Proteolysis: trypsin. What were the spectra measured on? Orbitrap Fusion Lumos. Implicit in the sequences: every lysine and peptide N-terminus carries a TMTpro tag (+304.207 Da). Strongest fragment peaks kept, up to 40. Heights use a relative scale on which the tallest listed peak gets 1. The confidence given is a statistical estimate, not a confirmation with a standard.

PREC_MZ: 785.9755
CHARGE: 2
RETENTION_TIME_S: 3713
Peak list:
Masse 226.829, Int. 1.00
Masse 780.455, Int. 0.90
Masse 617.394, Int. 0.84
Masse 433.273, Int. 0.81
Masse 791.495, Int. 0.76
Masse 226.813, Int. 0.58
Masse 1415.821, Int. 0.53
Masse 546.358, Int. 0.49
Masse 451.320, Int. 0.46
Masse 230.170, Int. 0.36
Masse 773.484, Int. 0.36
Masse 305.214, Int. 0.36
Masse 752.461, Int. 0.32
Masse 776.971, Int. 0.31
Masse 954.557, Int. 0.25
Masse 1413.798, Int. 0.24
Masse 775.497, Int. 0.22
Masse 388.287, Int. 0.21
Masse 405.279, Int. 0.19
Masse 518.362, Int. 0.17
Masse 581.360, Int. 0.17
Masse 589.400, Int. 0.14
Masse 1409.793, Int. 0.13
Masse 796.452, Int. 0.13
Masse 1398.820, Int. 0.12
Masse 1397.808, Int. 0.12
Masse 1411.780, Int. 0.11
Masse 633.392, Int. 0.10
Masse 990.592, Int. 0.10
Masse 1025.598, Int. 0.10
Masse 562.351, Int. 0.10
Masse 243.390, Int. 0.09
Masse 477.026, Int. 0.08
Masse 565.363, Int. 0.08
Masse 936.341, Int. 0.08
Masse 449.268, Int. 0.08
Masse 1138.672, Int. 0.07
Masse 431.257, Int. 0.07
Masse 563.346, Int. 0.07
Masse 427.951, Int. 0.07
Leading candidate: QLAYP[+15.9949]INK
Conf.: very weak, 35%
Observed mass: 1569.936 Da
What each peak is: intact tag at 305.214, a1 at 405.279, b1 at 433.273, y1 at 451.320, a2 at 518.362, b2 at 546.358, y2 at 565.363, a3 at 589.400, b3 at 617.394, a4 at 752.461, y4-H2O at 773.484, prec-H2O 2+ at 776.971, b4 at 780.455, y4 at 791.495, y5 at 954.557, y6 at 1025.598, y7 at 1138.672